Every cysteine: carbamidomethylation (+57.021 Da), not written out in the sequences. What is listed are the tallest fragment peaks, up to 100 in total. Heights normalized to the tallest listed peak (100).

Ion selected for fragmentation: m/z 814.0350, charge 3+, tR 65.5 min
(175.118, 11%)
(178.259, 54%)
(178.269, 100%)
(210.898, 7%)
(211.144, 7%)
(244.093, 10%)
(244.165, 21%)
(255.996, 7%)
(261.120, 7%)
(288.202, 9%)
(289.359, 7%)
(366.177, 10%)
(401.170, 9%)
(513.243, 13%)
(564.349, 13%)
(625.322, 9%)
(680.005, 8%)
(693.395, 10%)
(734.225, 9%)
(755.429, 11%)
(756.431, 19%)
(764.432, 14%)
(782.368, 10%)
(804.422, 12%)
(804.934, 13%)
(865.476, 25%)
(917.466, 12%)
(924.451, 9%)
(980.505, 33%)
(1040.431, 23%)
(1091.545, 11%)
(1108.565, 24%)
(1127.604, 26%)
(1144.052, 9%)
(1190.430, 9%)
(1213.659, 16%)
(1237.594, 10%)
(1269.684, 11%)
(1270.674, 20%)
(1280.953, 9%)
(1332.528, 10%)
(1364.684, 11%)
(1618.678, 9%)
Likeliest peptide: IDHFPEDADYEQDTAEYLLR
Match confidence: near certain, 99%
Modified residues: none | Elemental formula: C108H154N26O39 | Theoretical neutral mass: 2439.0866 Da | Precursor mass error: -1.4 ppm | Explained intensity: 32% | Bonds covered: 12 of 19 | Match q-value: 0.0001 | Measured neutral mass: 2439.083 Da | Order not shown by the fragments: I1-H3, P5-D9, Y17-L18
Fragment assignments: 980.505 is y8, 865.476 is y7, 1108.565 is y9, 1040.431 is b9, 764.432 is y6, 513.243 is b4, 564.349 is y4, 175.118 is y1, 1091.545 is y9-NH3, 366.177 is b3, 693.395 is y5, 1237.594 is y10, 1332.528 is b11, 288.202 is y2

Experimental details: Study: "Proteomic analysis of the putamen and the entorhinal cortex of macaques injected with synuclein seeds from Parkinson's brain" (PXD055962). Protease: trypsin. Spectra from Orbitrap Fusion Lumos, fragmentation method HCD.